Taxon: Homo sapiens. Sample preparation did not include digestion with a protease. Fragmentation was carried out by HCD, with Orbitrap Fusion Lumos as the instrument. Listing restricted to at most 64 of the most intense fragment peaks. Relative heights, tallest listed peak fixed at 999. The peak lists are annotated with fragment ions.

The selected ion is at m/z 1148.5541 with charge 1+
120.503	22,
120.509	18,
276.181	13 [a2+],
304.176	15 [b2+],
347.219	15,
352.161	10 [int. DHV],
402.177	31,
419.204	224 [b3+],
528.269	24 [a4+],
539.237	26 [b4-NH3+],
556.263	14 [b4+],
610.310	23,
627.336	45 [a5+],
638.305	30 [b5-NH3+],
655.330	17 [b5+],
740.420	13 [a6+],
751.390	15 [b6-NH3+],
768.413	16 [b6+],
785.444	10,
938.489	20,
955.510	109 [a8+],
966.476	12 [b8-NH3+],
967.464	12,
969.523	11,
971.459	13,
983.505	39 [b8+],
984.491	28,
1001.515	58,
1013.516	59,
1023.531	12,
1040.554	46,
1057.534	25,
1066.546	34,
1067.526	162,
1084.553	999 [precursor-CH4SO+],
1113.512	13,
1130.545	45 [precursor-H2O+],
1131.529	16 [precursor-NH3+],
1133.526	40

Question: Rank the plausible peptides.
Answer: RFDHVITNM(+15.99)
Assignment confidence: 0.99

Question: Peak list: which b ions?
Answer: b2, b3, b4, b5, b6 and b8.

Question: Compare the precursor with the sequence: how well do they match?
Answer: Theoretical m/z 1148.5517; mass error +2.1 ppm.

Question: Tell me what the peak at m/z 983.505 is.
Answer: m/z 983.505 is b8+: the first 8 residues (RFDHVITN), charge 1+.

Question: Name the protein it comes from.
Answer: Complement C1q subcomponent subunit B (C1QB, P02746), residues 141 to 149.